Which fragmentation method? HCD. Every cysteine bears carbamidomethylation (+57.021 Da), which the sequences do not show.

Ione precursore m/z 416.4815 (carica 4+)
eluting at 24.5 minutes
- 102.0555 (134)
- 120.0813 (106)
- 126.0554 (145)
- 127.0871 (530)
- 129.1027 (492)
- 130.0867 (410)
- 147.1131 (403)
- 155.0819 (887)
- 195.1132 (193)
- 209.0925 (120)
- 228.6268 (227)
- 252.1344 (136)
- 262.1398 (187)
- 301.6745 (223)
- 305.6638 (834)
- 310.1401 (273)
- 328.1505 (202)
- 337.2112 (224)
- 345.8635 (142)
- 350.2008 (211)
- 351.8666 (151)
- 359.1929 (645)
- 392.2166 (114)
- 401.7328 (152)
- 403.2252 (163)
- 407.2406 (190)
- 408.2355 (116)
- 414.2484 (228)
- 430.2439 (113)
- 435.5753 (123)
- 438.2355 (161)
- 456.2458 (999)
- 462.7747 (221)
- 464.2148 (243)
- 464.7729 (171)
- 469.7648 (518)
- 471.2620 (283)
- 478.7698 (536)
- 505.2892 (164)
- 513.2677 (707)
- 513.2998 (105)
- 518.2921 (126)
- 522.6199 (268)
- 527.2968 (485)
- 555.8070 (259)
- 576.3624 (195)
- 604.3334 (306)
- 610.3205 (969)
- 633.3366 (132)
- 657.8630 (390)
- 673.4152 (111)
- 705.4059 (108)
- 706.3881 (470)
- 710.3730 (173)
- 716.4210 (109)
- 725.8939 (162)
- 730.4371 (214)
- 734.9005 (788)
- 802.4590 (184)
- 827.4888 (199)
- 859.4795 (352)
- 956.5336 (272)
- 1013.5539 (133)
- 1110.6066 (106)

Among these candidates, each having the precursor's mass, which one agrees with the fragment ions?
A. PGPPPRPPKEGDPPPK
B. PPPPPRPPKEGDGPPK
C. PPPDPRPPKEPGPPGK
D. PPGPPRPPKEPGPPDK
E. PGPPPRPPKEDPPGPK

Choice D, PPGPPRPPKEPGPPDK.

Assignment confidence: confident, 98%
Peak annotations: 147.1131: y1, 262.1398: y2, 359.1929: y3, 456.2458: y4, 228.6268: y4++, 513.2677: y5, 610.3205: y6, 305.6638: y6++, 657.8630: y12++, 706.3881: y13++, 471.2620: y13+++, 734.9005: y14++, 522.6199: y15+++, 392.2166: y15++++, 195.1132: b2, 252.1344: b3, 301.6745: b6++, 350.2008: b7++, 462.7747: b9++, 527.2968: b10++, 351.8666: b10+++, 604.3334: b12++, 403.2252: b12+++, 435.5753: b13+++, 129.1027: y1-H2O, 130.0867: y1-NH3, 438.2355: y4-H2O, 725.8939: y14-H2O++, 518.2921: b10-H2O++, 127.0871: int PG-CO, 155.0819: int PG, 310.1401: int PPD, 408.2355: int GPPR, 464.2148: int PGPPD, 505.2892: int PGPPR, 576.3624: int PRPPK, 673.4152: int PPRPPK, 705.4059: int PRPPKE, 102.0555: E immonium